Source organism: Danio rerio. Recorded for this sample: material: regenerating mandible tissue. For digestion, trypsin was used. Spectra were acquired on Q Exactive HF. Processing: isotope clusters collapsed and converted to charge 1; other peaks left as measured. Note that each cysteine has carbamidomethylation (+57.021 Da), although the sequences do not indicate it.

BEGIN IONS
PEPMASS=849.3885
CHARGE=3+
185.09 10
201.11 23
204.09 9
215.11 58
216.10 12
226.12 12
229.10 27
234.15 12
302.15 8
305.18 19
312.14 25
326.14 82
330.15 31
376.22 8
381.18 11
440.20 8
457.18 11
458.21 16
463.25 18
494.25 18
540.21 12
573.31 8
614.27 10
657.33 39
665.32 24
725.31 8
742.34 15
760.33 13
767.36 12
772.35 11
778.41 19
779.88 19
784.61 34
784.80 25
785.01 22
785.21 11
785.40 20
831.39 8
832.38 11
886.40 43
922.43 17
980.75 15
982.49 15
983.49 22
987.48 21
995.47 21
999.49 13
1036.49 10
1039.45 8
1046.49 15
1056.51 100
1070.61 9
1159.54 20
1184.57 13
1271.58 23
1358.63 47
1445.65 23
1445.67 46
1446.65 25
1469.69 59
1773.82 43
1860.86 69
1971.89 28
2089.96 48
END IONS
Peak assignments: y2 +SK at 234.15 | y3 +A at 305.18 | y4 +A at 376.22 | y5 +S at 463.25 | y7 +GH at 657.33 | y8 +D at 772.35 | y9 +N at 886.40 | y10 +L at 999.49 | y11 +G at 1056.51 | y12 +Q at 1184.57 | y13 +S at 1271.58 | y14 +S at 1358.63 | y15 +S at 1445.67 | y16^2 +I at 779.88 | y18 +SQ at 1773.82 | y19 +S at 1860.86 | y21 +TQ at 2089.96 | y23^2 +PM at 1159.54 | b3 +(ac)-ADP at 326.14 | b4 +M at 457.18 | y19-NH3^2 at 922.43 | y20-NH3 at 1971.89 | y21-H2O^2 at 1036.49 | b5-H2O at 540.21 | PM-CO internal at 201.11 | QS internal at 216.10 | PM internal at 229.10 | PMT-H2O internal at 312.14 | PMT internal at 330.15 | PMTQ internal at 458.21
First choice: (ac)-ADPMTQSSQISSSQGLNDGHSAASK - 99%
Chemical formula: C101H164N32O43S; Precursor error: +3.4 ppm; Intensity explained: 59%; From protein: Reticulon (rtn3, A0A8M9PNQ3); Location: 2-26; Organism: Danio rerio; Order not shown by the fragments: A1-D2, T5-Q6, S8-Q9, G19-H20, S24-K25